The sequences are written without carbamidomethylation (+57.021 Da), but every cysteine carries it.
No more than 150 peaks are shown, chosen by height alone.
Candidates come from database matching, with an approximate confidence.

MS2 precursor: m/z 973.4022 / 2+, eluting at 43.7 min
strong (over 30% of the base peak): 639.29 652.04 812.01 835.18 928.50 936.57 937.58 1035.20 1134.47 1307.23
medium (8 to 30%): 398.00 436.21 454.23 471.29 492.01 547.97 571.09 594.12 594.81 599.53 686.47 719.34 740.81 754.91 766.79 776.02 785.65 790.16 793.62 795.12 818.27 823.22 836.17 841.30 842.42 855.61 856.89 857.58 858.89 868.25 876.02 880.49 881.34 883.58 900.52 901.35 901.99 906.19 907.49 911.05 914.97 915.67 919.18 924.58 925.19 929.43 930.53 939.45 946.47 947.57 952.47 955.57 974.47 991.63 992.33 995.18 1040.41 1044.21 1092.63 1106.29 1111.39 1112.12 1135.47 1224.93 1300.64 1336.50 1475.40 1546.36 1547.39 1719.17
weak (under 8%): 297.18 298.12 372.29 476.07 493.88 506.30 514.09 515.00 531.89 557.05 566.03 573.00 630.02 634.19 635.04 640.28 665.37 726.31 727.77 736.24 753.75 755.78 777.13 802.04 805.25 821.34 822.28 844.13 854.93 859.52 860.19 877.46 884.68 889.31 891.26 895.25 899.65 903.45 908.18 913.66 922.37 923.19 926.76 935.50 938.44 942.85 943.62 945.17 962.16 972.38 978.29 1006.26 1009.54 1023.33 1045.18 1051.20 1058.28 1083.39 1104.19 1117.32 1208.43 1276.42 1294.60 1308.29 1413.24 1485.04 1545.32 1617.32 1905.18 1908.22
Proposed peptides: {"QAEAAPAPVAEVCSDSDND": "98%"}
Formula: C77H120N22O35S | Calculated mass: 1944.8007 Da | Precursor error: -5.6 ppm | Intensity explained: 26% | Bond coverage: 10 of 18 | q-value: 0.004 | From protein: Outer membrane porin F (oprF, Q88L46) | Protein's organism: Pseudomonas putida | Observed mass: 1944.790 Da | Specificity: one end was not made by the enzyme | Order not fixed by the main ion series: Q1-E3, P6-A7, S14-D19
Interpreted peaks:
b12: 1134.47
b9: 835.18
y6: 652.04
b7: 639.29
y12: 1307.23
y7: 812.01
b11: 1035.20
y8: 911.05
y15: 1546.36
b9 isotope: 836.17
y10: 1111.39
y15 isotope: 1547.39
y5-NH3: 547.97
b9-NH3: 818.27
y14: 1475.40
b10: 906.19
b12 isotope: 1135.47
y12 isotope: 1308.29
b8: 736.24
b7 isotope: 640.28
y6-NH3: 635.04
b10-NH3: 889.31
b13-H2O: 1276.42
b12-NH3: 1117.32
y16: 1617.32

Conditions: In terms of species, the sample is from Pseudomonas putida KT2440. Experimental condition: strain: KT2440; material: PHA granules; medium: M63 nitrogen-limited minimal medium with 15 mM sodium octanoate; time: 24 hours; extract: glycerol gradient granule isolation. Enzyme used for proteolysis: trypsin. Fragmentation by CID; spectra measured on LTQ Orbitrap Velos. MS2 resolution: low (0.5 m/z tolerance).